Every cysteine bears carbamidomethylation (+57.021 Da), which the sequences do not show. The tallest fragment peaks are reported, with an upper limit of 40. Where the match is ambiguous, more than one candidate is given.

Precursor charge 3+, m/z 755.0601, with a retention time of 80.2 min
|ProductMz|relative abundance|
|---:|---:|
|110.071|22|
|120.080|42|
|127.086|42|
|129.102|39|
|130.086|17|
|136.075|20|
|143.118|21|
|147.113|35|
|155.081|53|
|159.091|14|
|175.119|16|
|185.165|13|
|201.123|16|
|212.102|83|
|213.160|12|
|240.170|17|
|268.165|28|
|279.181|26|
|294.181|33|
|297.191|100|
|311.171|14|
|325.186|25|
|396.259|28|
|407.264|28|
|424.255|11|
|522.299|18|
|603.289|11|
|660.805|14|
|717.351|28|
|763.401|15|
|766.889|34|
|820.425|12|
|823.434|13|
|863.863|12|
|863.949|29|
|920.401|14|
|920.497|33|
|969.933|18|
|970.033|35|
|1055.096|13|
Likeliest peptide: GPGIVLSNPDRPCHQIDLFK (prob. 0.90)
PTMs: only the fixed ones | Molecular formula: C100H159N29O29S | Monoisotopic mass: 2262.1579 Da | Mass error: +0.2 ppm | Measured neutral mass: 2262.158 Da | Stretches of unproven order: G1-P2, L6-D17
Fragment matches: [(147.113, "y1"), (294.181, "y2"), (407.264, "y3"), (155.081, "b2"), (212.102, "b3"), (325.186, "b4"), (424.255, "b5"), (129.102, "y1-H2O"), (130.086, "y1-NH3"), (127.086, "a2"), (297.191, "a4"), (396.259, "a5"), (268.165, "internal-PGI"), (110.071, "immonium H"), (120.080, "immonium F")]

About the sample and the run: Sample species: Homo sapiens. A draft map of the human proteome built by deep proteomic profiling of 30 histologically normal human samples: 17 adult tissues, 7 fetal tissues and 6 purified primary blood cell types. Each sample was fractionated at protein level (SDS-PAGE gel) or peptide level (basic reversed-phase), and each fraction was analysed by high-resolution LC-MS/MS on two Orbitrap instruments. The sample: clinical group: histologically normal; time: adult; material: pancreas; extract: SDS-PAGE gel protein fractionation; method: gel fractionation, LTQ Orbitrap Elite; fraction: 15. MS2 fragmentation method: HCD.